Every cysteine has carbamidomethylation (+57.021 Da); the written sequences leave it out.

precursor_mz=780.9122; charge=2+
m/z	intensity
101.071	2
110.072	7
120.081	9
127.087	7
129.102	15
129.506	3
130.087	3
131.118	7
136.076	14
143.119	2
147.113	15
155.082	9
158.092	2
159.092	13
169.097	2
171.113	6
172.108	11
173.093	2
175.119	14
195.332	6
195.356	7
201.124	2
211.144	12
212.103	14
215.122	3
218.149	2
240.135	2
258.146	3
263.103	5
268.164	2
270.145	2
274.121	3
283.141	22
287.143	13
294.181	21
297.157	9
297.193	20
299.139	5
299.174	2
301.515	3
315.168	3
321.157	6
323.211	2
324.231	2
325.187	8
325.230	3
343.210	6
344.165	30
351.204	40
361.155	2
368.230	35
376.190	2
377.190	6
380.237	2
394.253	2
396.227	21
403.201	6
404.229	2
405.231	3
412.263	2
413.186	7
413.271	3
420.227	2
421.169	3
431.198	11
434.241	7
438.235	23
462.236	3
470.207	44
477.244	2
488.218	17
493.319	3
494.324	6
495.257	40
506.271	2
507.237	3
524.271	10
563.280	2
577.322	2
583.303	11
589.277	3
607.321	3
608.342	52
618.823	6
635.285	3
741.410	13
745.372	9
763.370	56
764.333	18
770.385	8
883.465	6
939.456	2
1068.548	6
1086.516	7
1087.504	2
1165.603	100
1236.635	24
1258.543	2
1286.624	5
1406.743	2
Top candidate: GPGLAPGQLYTYPAR, 90% / GPGLAPGQIYTYPAR, 5%
The sequence fits with Ile and with Leu.
Mods: none
Elemental formula: C72H109N19O20
Monoisotopic mass: 1559.8096 Da
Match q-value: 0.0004
Fragment assignments, taking the likeliest candidate: y10 = 1165.603, a5 = 368.230, y11 = 1236.635, int(PGQ) = 283.141, b5 = 396.227, a4 = 297.193, y1 = 175.119, b3 = 212.103, immonium Y = 136.076, y10^2+ = 583.303, b2 = 155.082, b4 = 325.187, y6 = 770.385, a2 = 127.087, y3 = 343.210, y9 = 1068.548, y7 = 883.465, y11^2+ = 618.823, y5 = 607.321, int(GQLY) = 462.236, y4 = 506.271, y13 = 1406.743, y1-17 = 158.092, int(PGL) = 268.164, int(GQL) = 299.174, immonium Q = 101.071

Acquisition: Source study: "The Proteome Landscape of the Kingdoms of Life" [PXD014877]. Recorded for this sample: organism: Gallus gallus; fraction: high-pH fraction 7. Proteolysis was carried out with trypsin. Fragmentation: HCD; instrument: Q Exactive.